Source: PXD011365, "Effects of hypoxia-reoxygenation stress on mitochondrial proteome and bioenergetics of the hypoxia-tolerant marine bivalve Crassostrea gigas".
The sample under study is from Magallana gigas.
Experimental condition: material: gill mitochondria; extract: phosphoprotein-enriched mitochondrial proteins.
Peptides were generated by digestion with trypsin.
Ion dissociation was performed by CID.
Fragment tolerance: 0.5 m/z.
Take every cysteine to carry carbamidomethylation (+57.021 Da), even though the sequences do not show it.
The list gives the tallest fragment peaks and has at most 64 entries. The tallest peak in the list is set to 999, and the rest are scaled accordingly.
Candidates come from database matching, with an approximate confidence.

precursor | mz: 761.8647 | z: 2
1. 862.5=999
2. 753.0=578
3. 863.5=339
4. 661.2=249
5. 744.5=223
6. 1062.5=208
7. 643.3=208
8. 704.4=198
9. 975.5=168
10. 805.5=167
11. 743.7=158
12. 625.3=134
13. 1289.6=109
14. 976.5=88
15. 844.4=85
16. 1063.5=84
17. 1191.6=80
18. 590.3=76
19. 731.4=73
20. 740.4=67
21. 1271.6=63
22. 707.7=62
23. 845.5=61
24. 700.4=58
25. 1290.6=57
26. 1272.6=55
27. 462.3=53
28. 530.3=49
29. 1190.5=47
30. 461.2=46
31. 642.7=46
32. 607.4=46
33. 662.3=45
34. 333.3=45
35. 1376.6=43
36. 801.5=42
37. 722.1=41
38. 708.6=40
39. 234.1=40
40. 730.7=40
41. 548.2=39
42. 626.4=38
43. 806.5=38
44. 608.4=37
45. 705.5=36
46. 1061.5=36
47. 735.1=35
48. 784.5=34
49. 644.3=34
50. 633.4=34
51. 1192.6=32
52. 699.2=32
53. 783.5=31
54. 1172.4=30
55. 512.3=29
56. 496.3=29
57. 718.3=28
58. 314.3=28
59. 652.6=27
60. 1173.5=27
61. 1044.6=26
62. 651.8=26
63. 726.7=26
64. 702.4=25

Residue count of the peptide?
The peptide has 14 residues.

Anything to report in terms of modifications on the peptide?
No, none to report.

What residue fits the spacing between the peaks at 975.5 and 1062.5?
The gap amounts to 87.0; the matching residue is serine (S) at residue mass 87.0.

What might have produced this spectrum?
TTEESLGTNQEVSK, 99%

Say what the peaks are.
mz,ion
234.1,y2
333.3,y3
462.3,y4
590.3,y5
704.4,y6
805.5,y7
862.5,y8
975.5,y9
1062.5,y10
1191.6,y11
461.2,b4
548.2,b5
718.3,b7
1061.5,b10
1190.5,b11
1289.6,b12
1376.6,b13
844.4,y8-18
314.3,b3-18
530.3,b5-18
643.3,b6-18
700.4,b7-18
801.5,b8-18
1271.6,b12-18
633.4,a6
661.2,b6 or y12^2+
753.0,p-18^2+
705.5,y6 13C
806.5,y7 13C
863.5,y8 13C
976.5,y9 13C
1063.5,y10 13C
1192.6,y11 13C
1290.6,b12 13C

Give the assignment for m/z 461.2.
The signal at m/z 461.2 corresponds to b4, namely the first 4 residues (TTEE), charge 1+.

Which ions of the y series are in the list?
y2, y3, y4, y5, y6, y7, y8, y9, y10 and y11.